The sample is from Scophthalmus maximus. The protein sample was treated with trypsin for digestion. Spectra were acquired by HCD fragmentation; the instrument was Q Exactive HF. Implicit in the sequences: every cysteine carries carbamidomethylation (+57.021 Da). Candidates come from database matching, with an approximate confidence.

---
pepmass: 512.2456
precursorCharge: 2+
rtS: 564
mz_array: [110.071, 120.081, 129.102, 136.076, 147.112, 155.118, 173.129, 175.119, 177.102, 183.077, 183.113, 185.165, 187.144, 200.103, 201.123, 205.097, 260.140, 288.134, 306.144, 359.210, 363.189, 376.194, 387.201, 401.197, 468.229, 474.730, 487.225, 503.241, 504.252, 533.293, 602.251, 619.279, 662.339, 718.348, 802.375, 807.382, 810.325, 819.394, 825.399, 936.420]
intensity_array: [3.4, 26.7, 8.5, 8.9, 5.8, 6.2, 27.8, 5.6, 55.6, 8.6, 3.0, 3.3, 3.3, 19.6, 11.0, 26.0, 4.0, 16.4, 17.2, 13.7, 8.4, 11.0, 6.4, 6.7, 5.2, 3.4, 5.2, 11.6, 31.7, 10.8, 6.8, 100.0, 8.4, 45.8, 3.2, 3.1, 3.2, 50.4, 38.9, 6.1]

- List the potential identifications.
  GFTVDQSNR - near certain

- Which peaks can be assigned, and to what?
  175.119 (y1) | 376.194 (y3) | 504.252 (y4) | 619.279 (y5) | 718.348 (y6) | 819.394 (y7) | 205.097 (b2) | 306.144 (b3) | 487.225 (y4-NH3) | 602.251 (y5-NH3) | 802.375 (y7-NH3) | 401.197 (y7-H2O^2) | 474.730 (y8-H2O^2) | 288.134 (b3-H2O) | 387.201 (b4-H2O) | 177.102 (a2) | 503.241 (precursor-H2O^2) | 173.129 (int(TV-CO)) | 183.113 (int(TV-H2O)) | 201.123 (int(TV)) | 120.081 (imm(F))
Another precursor seems to contribute: AQYEGITDK [z=2] - 147.112 (y1) | 200.103 (b2) | 363.189 (y3) | 533.293 (y5) | 662.339 (y6) | 825.399 (y7)